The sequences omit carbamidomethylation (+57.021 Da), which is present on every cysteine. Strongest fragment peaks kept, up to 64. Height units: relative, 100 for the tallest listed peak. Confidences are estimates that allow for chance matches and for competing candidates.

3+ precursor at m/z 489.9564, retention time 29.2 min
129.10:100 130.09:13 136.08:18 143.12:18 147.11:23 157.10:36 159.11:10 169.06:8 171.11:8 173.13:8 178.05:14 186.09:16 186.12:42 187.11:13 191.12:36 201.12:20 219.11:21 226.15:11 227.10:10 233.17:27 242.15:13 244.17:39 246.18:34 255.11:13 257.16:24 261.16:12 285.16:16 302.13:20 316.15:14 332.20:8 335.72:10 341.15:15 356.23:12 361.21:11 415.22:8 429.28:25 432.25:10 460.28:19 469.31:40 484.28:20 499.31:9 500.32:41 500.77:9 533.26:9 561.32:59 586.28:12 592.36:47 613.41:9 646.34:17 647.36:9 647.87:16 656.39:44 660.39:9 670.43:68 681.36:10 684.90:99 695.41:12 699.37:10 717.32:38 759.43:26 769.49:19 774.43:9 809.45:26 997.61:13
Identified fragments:
y1 +K	147.11
y2 +P	244.17
y4 +GK	429.28
y5 +A	500.32
y6 +L	613.41
y7 +G	670.43
y7²⁺	335.72
y8 +V	769.49
y10 +DI	997.61
y10²⁺	499.31
y12²⁺ +SV	592.36
y13²⁺ +Q	656.39
y14²⁺ +G	684.90
b2 +VG	157.10
b3 +Q	285.16
b6 +SVD	586.28
b7 +I	699.37
y1-NH3	130.09
y2-H2O	226.15
y5-NH3²⁺	242.15
y13-NH3²⁺	647.87
b7-H2O	681.36
a2	129.10
a3	257.16
p-NH3³⁺	484.28
int(GL-CO)	143.12
int(SV-CO)	159.11
int(GL)	171.11
int(GQ)	186.09
int(GK)	186.12
int(SV)	187.11
int(SVD)	302.13
int(SVDI)	415.22
Sequences that fit:
1. VGQSVDIVGLAGKPK (firm)
PTMs: none
Chemical formula: C65H114N18O20
Precursor error: +1.2 ppm
Intensity explained: 60%
Measured neutral mass: 1466.847 Da
Likely also present: KVQIPENVTVDVK [z=3] - y2 246.18, b3 356.23, y3 361.21, y4 460.28, b4 469.31, y5 561.32, y6 660.39, b6 695.41, y7 774.43, b7 809.45

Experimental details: The specimen is from Dictyostelium discoideum. Sample conditions: strain: AX3; genotype: wild type; treatment: immunoprecipitation with anti-O-Ser-fucose antibody; extract: anti-FOS immunoprecipitate. Peptides were produced with trypsin as the protease. Instrument and fragmentation method: Q Exactive Plus, HCD.